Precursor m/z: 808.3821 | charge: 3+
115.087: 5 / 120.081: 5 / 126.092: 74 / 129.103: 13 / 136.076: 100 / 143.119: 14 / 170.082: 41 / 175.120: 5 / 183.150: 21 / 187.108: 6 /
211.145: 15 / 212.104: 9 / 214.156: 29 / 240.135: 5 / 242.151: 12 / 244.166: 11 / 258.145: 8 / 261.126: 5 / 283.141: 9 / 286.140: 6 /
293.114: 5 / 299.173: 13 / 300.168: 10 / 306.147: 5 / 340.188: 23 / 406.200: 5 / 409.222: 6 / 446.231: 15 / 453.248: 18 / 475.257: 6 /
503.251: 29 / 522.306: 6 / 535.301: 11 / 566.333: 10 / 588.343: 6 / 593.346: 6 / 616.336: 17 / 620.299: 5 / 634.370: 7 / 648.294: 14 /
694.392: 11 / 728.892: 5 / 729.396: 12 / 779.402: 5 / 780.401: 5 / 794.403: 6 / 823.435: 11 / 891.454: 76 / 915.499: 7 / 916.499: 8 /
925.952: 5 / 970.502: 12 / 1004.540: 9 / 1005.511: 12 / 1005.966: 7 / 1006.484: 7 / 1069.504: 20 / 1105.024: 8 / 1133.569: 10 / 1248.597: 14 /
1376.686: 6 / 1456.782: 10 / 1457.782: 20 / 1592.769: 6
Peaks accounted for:
175.120 y(1)+
409.222 y(3)+
522.306 y(4)+
593.346 y(5)+
694.392 y(6)+
823.435 y(7)+
970.502 y(8)+
1133.569 y(9)+
1248.597 y(10)+
1376.686 y(11)+
1592.769 y(13)+
1069.504 y(19)++
1105.024 y(20)++
286.140 b(2)+
187.108 a(1)+
258.145 a(2)+
120.081 F immonium
136.076 Y immonium
Proposed sequence: K[Malonyl]AGAC[Carbamidomethyl]SGLSEKDYFETALSFR (prob. 99%)
Modified residues: malonylation on K1 and carbamidomethylation on C5
Elemental formula: C105H159N27O37S
Calculated mass: 2422.1111 Da
Precursor mass error: +5.5 ppm
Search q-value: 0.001
Order taken from the database: G3-L8, S9-E10, S19-F20

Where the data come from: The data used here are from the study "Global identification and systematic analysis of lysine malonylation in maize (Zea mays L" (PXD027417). Biological source: Zea mays. Conditions of this sample: strain: Qingnong-11; material: young leaves; time: four-leaf stage; setting: greenhouse, 25 °C; extract: anti-malonyllysine antibody enrichment of tryptic peptides. The proteins underwent trypsin digestion. The fragmentation method was HCD, and the measurements were made on Q Exactive Plus.